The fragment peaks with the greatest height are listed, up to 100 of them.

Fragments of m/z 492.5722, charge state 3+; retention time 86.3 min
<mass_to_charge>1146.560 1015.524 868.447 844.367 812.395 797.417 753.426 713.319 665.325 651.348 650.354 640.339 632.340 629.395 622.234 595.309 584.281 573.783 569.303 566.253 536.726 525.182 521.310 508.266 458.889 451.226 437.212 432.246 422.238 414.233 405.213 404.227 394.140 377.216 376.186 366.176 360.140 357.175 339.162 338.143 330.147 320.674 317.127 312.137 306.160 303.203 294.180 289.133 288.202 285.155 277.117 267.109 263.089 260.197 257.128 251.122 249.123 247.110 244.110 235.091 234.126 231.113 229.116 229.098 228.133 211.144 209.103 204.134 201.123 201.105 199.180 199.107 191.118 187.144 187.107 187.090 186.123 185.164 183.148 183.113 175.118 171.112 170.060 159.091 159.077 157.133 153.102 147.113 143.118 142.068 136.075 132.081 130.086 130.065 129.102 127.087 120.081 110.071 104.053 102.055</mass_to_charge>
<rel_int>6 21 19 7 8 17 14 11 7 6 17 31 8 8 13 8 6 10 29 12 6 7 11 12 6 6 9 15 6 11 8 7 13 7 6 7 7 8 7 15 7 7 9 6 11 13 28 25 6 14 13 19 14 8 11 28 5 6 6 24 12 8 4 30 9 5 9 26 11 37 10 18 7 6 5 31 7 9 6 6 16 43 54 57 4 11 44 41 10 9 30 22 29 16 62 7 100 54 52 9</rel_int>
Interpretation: TPMMFDIAHEVGK - 0.99
Modifications: none
Molecular formula: C65H102N16O19S2
Precursor mass error: -0.1 ppm
Share of listed intensity explained: 47%
Cleavages seen: 12 of 12
Precursor neutral mass: 1474.695 Da
Order not fixed by the main ion series: none
What each peak is:
  102.055 immonium E
  104.053 immonium M
  110.071 immonium H
  120.081 immonium F
  129.102 y1-H2O+
  130.086 y1-NH3+
  147.113 y1+
  171.112 a2+
  186.123 y2-H2O+
  187.107 y2-NH3+
  199.107 b2+
  204.134 y2+
  285.155 y5++
  303.203 y3+
  312.137 b3-H2O+
  320.674 y6++
  330.147 b3+
  338.143 internal AHE
  360.140 internal PMM
  366.176 internal HEV
  376.186 internal FDI
  377.216 y7++
  394.140 internal MFD
  414.233 y4-H2O+
  432.246 y4+
  437.212 internal DIAH
  451.226 internal IAHE
  458.889 y12+++
  508.266 y9++
  525.182 internal MMFD
  569.303 y5+
  573.783 y10++
  622.234 internal PMMFD
  640.339 y6+
  753.426 y7+
  868.447 y8+
  1015.524 y9+
  1146.560 y10+

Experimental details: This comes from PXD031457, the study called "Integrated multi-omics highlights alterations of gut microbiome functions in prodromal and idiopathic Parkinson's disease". Conditions of this sample: organism: human gut metagenome; material: feces. Protease: trypsin. The instrument in this experiment was Q Exactive HF.